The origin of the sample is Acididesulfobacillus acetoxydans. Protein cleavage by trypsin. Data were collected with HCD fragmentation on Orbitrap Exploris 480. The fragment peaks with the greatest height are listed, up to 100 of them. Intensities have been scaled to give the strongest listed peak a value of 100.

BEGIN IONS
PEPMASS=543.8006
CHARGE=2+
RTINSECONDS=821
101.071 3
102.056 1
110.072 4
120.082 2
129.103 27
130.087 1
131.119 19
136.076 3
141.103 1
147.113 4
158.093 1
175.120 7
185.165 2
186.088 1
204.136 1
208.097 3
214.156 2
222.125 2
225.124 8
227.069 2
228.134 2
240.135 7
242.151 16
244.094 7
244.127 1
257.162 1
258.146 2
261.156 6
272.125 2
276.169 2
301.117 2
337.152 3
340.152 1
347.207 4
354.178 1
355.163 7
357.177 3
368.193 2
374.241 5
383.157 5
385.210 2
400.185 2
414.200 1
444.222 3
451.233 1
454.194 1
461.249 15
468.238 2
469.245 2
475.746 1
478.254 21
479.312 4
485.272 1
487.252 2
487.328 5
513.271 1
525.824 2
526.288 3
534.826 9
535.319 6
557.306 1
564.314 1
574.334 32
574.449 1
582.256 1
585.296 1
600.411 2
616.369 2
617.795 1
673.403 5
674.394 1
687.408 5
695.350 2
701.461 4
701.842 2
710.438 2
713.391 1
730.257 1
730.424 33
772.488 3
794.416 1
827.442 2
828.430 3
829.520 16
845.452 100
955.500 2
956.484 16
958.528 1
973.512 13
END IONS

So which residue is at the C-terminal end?
Arginine [R].

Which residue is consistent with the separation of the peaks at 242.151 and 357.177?
The gap is 115.026, which matches aspartate (D), residue mass 115.027.

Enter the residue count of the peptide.
Number of residues: 10.

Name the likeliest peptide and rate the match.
{"IQDGVLNATR": "high, 99%"}

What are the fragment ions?
m/z 175.12: y1
m/z 276.17: y2
m/z 347.21: y3
m/z 461.25: y4
m/z 574.33: y5
m/z 673.40: y6
m/z 730.42: y7
m/z 845.45: y8
m/z 973.51: y9
m/z 242.15: b2
m/z 357.18: b3
m/z 414.20: b4
m/z 513.27: b5
m/z 158.09: y1-NH3
m/z 444.22: y4-NH3
m/z 557.31: y5-NH3
m/z 827.44: y8-H2O
m/z 828.43: y8-NH3
m/z 955.50: y9-H2O
m/z 956.48: y9-NH3
m/z 478.25: y9-H2O^2
m/z 225.12: b2-NH3
m/z 340.15: b3-NH3
m/z 794.42: b8-NH3
m/z 214.16: a2
m/z 485.27: a5
m/z 186.09: internal NA
m/z 228.13: internal LN
m/z 244.09: internal QD
m/z 272.13: internal DGV
m/z 301.12: internal QDG
m/z 385.21: internal DGVL
m/z 400.19: internal QDGV
m/z 101.07: immonium Q
Likely co-fragmented peptide: EKGATILLGGK (2+, m/z 543.83): y1 147.11, y2 204.14, b2 258.15, y3 261.16, y4 374.24, b5 487.25, y5 487.33, y6 600.41, y7 701.46, y9 829.52